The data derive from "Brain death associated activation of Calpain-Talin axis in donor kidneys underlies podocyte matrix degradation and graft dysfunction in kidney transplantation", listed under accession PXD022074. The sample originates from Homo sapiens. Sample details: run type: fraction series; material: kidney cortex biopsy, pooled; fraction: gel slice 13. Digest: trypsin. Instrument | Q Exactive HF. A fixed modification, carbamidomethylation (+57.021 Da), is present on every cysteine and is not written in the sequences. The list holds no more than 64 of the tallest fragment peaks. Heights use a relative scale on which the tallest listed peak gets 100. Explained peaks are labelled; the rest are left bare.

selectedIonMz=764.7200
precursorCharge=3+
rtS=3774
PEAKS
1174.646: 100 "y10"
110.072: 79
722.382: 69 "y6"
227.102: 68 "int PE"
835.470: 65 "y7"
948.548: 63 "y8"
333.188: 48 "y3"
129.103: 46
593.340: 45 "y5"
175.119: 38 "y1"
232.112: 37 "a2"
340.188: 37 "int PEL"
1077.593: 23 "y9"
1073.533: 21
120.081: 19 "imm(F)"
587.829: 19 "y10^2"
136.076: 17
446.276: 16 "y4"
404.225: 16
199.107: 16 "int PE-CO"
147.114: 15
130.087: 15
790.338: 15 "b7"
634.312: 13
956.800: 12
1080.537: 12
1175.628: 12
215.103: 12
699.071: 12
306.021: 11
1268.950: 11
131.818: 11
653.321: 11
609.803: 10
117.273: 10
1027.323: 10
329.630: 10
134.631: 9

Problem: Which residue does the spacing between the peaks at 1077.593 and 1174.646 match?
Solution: Difference 97.053, in line with proline (P) (residue mass 97.053).

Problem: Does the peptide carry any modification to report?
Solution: No, none to report.

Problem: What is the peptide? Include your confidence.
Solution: CVSKDAELAGSPELLEFLGTR - near certain